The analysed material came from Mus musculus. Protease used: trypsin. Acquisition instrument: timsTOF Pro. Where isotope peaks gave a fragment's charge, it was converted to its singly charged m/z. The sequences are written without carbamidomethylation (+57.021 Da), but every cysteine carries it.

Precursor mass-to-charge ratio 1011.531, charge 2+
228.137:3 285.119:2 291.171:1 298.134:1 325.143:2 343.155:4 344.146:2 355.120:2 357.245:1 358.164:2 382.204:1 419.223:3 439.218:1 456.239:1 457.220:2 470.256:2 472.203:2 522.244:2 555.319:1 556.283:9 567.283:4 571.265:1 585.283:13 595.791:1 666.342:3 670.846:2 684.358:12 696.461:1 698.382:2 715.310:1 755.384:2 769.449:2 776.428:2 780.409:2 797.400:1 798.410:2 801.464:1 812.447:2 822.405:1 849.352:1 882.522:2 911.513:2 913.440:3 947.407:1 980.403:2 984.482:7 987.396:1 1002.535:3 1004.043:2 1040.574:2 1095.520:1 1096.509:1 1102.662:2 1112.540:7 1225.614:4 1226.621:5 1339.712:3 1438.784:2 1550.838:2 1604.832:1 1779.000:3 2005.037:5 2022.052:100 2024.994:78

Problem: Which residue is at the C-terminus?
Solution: K (lysine).

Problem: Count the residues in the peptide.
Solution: The peptide has 18 residues.

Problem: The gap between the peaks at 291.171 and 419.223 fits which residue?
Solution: Gap 128.052: glutamine (Q), residue mass 128.059.

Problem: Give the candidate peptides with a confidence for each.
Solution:
- EDVQLVLLQADELHQGSK - 99%

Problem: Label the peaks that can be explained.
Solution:
mz,ion
291.171,y3
344.146,b3
419.223,y4
472.203,b4
556.283,y5
567.283,b5-H2O
585.283,b5
666.342,b6-H2O
684.358,b6
780.409,b7-NH3
798.410,y7
913.440,y8
984.482,y9
1002.535,p-H2O^2
1095.520,y10-NH3
1112.540,y10
1225.614,y11
1226.621,y11+i
1550.838,y14
2022.052,p

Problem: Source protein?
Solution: Regulator of microtubule dynamics protein 3 (Rmdn3, Q3UJU9), residues 237 to 254.

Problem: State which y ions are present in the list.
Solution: y3, y4, y5, y7, y8, y9, y10, y11 and y14.

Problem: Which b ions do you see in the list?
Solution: b3, b4, b5 and b6.